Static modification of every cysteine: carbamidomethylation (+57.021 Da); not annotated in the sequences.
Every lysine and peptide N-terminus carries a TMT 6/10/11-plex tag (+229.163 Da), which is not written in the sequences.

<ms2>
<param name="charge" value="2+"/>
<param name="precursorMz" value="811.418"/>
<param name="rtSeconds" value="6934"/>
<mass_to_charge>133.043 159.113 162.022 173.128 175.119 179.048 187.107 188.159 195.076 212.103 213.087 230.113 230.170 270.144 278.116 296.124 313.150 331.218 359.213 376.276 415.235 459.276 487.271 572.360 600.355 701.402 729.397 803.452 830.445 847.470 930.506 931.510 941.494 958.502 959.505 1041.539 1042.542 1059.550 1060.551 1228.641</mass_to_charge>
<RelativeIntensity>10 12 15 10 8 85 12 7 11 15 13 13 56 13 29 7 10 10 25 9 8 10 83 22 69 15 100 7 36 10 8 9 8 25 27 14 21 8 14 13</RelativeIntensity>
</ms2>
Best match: EQLETQTVSVVC (prob. 99%)
Modifications: only the fixed ones; Calculated monoisotopic mass: 1620.8232 Da; Precursor neutral mass: 1620.821 Da; Cleavage: one end was not made by the enzyme; Order not shown by the fragments: V8-V10
Ion assignments: imm C(cam) (133.04); int. VS-CO (159.11); y1 (179.05); int. VS (187.11); int. TQ-H2O (212.10); int. TQ (230.11); cleaved tag (230.17); y2 (278.12); a1 (331.22); b1 (359.21); a2 (459.28); b2 (487.27); a3 (572.36); b3 (600.36); a4 (701.40); b4 (729.40); b5 (830.45); a6 (930.51); b6 (958.50); b6 isotope (959.51); b7-H2O (1041.54); b7 (1059.55)

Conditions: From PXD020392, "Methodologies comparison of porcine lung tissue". This one is from Sus scrofa domesticus. Experimental condition: material: lung tissue; tmt mix: control and hydrogen sulfide inhalation lung samples; fraction: fraction 4. Digestion was done with trypsin. Data were collected with HCD fragmentation on Orbitrap Fusion Lumos.